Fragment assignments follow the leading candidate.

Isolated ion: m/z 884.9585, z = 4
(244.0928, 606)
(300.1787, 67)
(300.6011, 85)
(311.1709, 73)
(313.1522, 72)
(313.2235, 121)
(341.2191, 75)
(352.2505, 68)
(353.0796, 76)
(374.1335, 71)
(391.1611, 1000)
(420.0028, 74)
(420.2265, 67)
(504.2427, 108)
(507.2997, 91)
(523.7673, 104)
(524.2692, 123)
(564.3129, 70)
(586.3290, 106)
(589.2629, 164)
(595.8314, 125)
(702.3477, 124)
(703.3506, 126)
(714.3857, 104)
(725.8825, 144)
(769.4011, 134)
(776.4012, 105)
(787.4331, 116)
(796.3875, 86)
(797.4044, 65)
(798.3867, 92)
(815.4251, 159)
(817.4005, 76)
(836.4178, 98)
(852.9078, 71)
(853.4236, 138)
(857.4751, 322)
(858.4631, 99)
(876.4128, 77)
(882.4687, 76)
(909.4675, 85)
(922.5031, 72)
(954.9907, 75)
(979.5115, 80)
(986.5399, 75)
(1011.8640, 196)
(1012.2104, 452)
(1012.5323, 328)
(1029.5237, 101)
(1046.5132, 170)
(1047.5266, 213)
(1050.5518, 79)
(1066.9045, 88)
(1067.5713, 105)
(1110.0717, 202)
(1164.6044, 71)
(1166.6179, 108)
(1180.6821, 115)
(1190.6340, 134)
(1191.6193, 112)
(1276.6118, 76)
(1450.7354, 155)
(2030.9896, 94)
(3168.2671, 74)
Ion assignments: y7 796.39, y8 +I 909.47, y11 +PAL 1190.63, y11^2+ 595.83, y13 +PY 1450.74, y13^2+ 725.88, y14^2+ +T 776.40, y20^2+ 1110.07, y21^2+ +L 1166.62, y26^3+ 979.51, y27^3+ +P 1011.86, b2 +NE 244.09, b3 +F 391.16, b4 +I 504.24, b6 +PT 702.35, b3-NH3 374.13, b7-H2O 798.39, internal PTN 313.15, internal PTNFE 589.26
Candidates:
#1 NEFIPTNFEILPLEKEATPYPALIKDTAM[+15.9949]SK | probable, 90%
Modified residues: oxidation on M29 | Formula: C162H254N36O50S | Backbone bonds with an ion: 12 of 30 | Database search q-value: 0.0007 | Source protein: Insulin-degrading enzyme (IDE, P14735) | Position in protein: 528-558 | Precursor neutral mass: 3535.805 Da

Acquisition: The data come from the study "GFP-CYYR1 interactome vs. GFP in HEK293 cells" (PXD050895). The biological source of the sample is Homo sapiens. The sample: strain: HEK293; material: cell lysate; extract: GFP-Trap affinity pull-down. Digestion was done with trypsin. Precursors were fragmented using HCD; instrument: Q Exactive HF-X.